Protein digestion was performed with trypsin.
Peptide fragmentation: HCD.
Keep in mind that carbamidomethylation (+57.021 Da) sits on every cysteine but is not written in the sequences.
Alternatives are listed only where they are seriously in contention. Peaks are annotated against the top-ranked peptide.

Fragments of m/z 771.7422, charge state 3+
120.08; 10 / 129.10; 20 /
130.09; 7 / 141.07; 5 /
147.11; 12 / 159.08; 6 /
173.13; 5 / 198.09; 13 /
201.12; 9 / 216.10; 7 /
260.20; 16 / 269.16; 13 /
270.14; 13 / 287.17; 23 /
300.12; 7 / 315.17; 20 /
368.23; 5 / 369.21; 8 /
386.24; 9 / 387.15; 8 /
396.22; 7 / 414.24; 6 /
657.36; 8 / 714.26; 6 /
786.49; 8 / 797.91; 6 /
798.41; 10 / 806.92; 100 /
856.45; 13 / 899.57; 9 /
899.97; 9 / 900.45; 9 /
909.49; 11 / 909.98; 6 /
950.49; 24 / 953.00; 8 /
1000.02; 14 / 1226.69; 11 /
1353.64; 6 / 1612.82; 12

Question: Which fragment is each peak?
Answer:
y1 +K 147.11
y2 +L 260.20
y7 786.49
y8 +I 899.57
y11 +PDD 1226.69
y12++ +S 657.36
y15 +PSD 1612.82
y15++ 806.92
y16++ +V 856.45
y17++ +S 899.97
y18++ +T 950.49
y19++ +V 1000.02
b2 +GT 159.08
b3 +G 216.10
b4 +V 315.17
b5 +V 414.24
y1-H2O 129.10
y1-NH3 130.09
y15-H2O++ 797.91
b2-H2O 141.07
b3-H2O 198.09
b5-H2O 396.22
a4 287.17
a5 386.24
VT-CO internal 173.13
VT internal 201.12
PSD internal 300.12
PSDS internal 387.15
y15-H2O++ isotope 798.41

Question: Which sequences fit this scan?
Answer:
1. GTGVVTSVPSDSPDDIAALRDLK | 0.99

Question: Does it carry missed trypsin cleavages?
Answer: Yes: after R20 (1 in all).

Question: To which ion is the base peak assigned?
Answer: At m/z 806.92: y15++, corresponding to the last 15 residues (PSDSPDDIAALRDLK), charge 2+.